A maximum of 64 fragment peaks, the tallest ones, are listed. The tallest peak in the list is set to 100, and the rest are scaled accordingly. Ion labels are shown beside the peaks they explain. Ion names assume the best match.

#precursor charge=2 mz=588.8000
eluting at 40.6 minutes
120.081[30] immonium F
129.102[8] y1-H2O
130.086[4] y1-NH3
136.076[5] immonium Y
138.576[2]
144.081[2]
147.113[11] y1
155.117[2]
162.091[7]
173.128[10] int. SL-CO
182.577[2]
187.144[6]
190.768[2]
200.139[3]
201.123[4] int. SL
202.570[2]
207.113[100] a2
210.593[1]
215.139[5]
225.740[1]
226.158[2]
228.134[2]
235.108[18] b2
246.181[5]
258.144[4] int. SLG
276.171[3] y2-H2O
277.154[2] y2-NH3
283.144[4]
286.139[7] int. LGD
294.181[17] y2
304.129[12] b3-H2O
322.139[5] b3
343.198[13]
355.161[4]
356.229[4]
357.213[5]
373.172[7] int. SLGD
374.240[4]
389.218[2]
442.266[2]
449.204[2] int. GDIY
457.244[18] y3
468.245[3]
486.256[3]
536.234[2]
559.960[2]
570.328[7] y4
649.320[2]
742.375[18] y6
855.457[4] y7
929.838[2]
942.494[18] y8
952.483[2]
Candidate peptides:
#1 SFSLGDIYFK [99%]
Calculated mass: 1175.5863 Da
Precursor error: -0.7 ppm
Intensity explained: 76%
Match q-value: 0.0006
Protein: Cation-independent mannose-6-phosphate receptor (IGF2R, P11717)
Measured neutral mass: 1175.585 Da

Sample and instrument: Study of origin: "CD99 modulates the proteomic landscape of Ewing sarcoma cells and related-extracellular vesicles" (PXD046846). The specimen is from Homo sapiens. Vesicles precipitated from 24 h conditioned medium (vesicle-depleted serum) with ExoQuick-TC, desalted, RIPA lysis, acetone precipitation, reduction/alkylation, trypsin digestion; C18 UHPLC, Q Exactive Plus, positive mode, data-dependent top 10 HCD, label-free MaxQuant quantification. Recorded for this sample: strain: TC-71; material: extracellular vesicles from cell culture medium; health: Ewing sarcoma; medium: IMDM with 10% vesicle-depleted fetal bovine serum; time: 24 h conditioning; extract: RIPA lysate, tryptic digest. Proteins were proteolysed with trypsin.